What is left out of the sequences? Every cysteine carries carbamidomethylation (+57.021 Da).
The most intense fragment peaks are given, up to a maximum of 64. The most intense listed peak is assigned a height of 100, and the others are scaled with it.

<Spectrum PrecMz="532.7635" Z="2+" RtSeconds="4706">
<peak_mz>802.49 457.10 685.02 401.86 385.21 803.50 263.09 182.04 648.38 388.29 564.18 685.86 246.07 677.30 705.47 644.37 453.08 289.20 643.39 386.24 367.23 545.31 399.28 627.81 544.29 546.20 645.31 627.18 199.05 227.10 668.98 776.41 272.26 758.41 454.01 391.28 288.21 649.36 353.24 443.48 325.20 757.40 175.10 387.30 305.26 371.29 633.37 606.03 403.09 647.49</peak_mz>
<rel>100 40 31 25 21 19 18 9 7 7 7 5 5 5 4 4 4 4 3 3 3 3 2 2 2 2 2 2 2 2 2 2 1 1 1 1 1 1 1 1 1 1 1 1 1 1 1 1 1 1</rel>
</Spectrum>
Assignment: DM(ox)PGFIVNR
Est. probability: 0.99
Runners-up: nothing close
Modifications: oxidation on M2; Chemical formula: C46H73N13O14S; Theoretical neutral mass: 1063.5121 Da; Precursor error: +0.4 ppm; Matched intensity: 55%; Backbone bonds with an ion: 6 of 8
Annotation:
b2-NH3: 246.07
b2: 263.09
y2: 289.20
y3: 388.29
b4-H2O: 399.28
y7^2+: 401.86
b5: 564.18
y5: 648.38
b6: 677.30
y6: 705.47
y7: 802.49
y7 13C: 803.50

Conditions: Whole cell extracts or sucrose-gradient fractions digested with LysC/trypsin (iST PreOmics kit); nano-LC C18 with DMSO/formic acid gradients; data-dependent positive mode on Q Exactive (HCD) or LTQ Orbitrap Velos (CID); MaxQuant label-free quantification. Conditions of this sample: organism: Bdellovibrio bacteriovorus; material: cells; extract: sucrose gradient top fraction (soluble cytosolic proteins); method: LTQ Orbitrap Velos, CID, 120 min stepped gradient. Peptides were produced with trypsin as the protease. Method used for fragmentation: CID. Fragments were measured at unit resolution, so match them within 0.5 m/z.